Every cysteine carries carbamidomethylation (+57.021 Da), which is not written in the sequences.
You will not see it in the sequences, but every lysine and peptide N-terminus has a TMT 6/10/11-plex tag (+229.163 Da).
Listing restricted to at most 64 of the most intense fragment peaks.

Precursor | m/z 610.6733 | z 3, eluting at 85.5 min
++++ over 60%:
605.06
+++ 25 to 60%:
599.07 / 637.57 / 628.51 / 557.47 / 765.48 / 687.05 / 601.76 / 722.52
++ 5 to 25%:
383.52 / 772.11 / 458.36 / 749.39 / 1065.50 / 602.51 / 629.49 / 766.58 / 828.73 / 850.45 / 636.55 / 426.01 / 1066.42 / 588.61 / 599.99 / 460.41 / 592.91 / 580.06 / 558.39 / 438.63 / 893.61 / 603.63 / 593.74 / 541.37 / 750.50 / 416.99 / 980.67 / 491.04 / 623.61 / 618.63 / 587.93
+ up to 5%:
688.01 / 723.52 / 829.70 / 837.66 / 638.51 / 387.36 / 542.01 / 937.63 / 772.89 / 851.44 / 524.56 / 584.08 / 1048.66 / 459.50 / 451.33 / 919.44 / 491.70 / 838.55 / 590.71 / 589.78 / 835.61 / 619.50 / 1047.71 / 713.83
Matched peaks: 387.36 = y3 | 458.36 = y4 | 557.47 = y5 | 628.51 = y6 | 765.48 = y7 | 383.52 = y7(2+) | 893.61 = y8 | 980.67 = y9 | 541.37 = y10(2+) | 636.55 = b4 | 749.39 = b5 | 850.45 = b6 | 426.01 = b6(2+) | 937.63 = b7 | 1065.50 = b8 | 601.76 = b9(2+) | 637.57 = b10(2+) | 687.05 = b11(2+) | 722.52 = b12(2+) | 772.11 = b13(2+) | 828.73 = b14(2+) | 460.41 = b7-18(2+) | 605.06 = p-18(3+) | 459.50 = y4 iso1 | 558.39 = y5 iso1 | 629.49 = y6 iso1 | 750.50 = b5 iso1 | 766.58 = y7 iso1 | 851.44 = b6 iso1 | 1066.42 = b8 iso1
Matches:
  MSSTLTSQHAVAVLR 99%
Chemical formula: C75[13C]4H137N22[15N]O24S | Calculated mass: 1829.0032 Da | Error: -2.8 ppm | Intensity explained: 73% | Backbone bonds with an ion: 11 of 14 | Source protein: Radial spoke head 6 homolog A (RSPH4A, A0A671UWY2) | Location: 414-428 | Order not fixed by the main ion series: M1-T4

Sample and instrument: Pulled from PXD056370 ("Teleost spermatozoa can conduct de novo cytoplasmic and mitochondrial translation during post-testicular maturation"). Source organism: Sparus aurata. Digestion enzyme: trypsin. Precursor fragmentation: CID. Fragment masses are of low resolution, good to about 0.5 m/z.